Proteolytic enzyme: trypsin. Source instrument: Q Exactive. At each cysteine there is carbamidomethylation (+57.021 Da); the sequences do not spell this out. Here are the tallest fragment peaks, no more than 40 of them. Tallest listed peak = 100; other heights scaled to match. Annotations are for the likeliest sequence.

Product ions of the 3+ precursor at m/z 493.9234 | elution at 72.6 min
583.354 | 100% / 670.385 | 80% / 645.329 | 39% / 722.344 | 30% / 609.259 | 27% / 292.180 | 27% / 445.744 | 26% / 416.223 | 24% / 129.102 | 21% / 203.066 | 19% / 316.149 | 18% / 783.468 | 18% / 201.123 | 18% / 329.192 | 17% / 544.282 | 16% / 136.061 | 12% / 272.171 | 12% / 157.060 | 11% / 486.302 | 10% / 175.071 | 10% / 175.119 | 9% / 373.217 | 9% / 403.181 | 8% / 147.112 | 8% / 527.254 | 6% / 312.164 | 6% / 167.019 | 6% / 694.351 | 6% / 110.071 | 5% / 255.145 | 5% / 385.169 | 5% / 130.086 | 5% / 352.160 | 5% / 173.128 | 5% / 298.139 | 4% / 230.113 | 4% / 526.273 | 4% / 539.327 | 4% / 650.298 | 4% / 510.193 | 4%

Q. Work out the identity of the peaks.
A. 175.119 (y(1) +R), 329.192 (y(3) +PG), 416.223 (y(4) +S), 544.282 (y(5) +Q), 645.329 (y(6) +T), 352.160 (b(3) +VDH), 609.259 (b(6) +GAE), 722.344 (b(7) +I), 312.164 (y(3)-NH3), 526.273 (y(5)-H2O), 527.254 (y(5)-NH3), 694.351 (a(7)), 110.071 (Imm-H)

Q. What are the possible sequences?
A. VDHGAEIITQSPGR
P(correct): 99%
Likely co-fragmented peptide: SDISPLTPR (2+, m/z 493.27): 203.066 (b(2)), 272.171 (y(2)), 316.149 (b(3)), 373.217 (y(3)), 403.181 (b(4)), 486.302 (y(4)), 583.354 (y(5)), 670.385 (y(6)), 783.468 (y(7))